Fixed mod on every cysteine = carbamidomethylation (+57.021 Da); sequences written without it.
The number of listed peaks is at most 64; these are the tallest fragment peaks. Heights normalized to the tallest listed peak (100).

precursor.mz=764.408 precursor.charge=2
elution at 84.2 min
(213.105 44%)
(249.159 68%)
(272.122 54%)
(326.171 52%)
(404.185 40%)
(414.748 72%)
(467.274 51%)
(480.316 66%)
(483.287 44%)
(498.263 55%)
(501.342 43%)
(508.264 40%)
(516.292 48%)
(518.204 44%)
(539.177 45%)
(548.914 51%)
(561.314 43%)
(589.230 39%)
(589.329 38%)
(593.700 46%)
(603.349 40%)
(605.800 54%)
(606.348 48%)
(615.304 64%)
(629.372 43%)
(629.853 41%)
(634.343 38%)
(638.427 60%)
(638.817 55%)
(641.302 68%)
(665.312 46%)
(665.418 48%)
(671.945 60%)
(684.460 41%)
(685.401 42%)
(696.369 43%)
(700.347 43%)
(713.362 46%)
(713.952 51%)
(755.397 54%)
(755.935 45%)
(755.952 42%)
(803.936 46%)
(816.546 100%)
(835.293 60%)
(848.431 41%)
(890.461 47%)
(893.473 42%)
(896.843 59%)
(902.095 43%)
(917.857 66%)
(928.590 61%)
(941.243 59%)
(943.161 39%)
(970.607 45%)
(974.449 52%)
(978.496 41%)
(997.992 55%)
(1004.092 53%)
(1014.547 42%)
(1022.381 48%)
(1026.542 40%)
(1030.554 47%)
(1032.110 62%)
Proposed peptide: DGVLLCQLLNNLR
Confidence: 0.90
Share of listed intensity explained: 6% | From protein: Guanine nucleotide exchange factor VAV3 (VAV3, Q9UKW4) | Protein positions: 39-51 | Neutral mass: 1526.801 Da
Fragment annotation:
516.292,y4
629.372,y5
1030.554,y8
272.122,b3

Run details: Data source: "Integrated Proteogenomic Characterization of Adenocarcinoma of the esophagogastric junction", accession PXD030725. The sample was prepared from Homo sapiens. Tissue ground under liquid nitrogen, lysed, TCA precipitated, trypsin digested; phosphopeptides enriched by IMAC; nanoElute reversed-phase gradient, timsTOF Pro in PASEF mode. Recorded for this sample: material: esophagogastric junction tissue. Protease used: trypsin.